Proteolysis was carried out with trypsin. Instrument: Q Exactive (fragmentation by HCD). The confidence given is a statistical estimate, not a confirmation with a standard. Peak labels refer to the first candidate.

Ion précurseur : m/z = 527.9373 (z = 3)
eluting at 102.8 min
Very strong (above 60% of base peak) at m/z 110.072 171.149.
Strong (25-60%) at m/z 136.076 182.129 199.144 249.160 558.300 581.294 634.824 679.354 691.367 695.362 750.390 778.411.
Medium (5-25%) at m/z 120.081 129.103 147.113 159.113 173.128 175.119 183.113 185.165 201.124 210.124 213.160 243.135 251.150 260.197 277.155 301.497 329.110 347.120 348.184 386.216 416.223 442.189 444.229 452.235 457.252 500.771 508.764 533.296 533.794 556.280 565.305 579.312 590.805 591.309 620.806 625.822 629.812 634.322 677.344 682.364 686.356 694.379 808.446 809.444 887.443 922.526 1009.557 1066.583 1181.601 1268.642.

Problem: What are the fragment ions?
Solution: 175.119 -> y1, 565.305 -> y4, 679.354 -> y5, 750.390 -> y6, 887.443 -> y7, 444.229 -> y7^2, 500.771 -> y8^2, 629.812 -> y10^2, 686.356 -> y11^2, 695.362 -> b6, 452.235 -> b8^2, 620.806 -> y10-H2O^2, 183.113 -> a2, 110.072 -> immonium H, 136.076 -> immonium Y

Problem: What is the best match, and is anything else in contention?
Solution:
1) (-17.03)-QVLEEIHANLYNR, very high, 99%
Probable co-eluting peptide: VVLSDGSLLHTAGPGR, 3+, precursor 526.96. Ions: 199.144 -> b2, 386.216 -> y4, 457.252 -> y5, 558.300 -> y6, 808.446 -> y8